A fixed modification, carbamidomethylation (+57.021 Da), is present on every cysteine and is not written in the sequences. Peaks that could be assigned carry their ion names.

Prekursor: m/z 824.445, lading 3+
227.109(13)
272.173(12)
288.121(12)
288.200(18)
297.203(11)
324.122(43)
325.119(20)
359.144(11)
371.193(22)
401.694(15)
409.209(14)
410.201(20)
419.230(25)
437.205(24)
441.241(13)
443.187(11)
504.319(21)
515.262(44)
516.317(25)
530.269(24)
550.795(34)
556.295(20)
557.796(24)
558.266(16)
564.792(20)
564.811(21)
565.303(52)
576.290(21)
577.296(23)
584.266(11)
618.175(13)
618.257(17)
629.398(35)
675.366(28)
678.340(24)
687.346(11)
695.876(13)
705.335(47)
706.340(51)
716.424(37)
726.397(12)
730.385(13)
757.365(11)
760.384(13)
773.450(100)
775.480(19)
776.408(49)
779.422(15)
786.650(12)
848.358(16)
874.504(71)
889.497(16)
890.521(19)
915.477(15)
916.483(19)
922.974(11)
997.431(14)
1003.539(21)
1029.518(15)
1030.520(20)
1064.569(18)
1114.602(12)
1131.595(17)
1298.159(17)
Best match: none found
Observed mass: 2470.313 Da

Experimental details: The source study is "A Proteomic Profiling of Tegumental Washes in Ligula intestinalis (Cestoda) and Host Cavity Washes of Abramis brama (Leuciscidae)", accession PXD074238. Sample details: extract: PBS wash with protease inhibitors. The protease here was trypsin. Instrument = timsTOF Pro.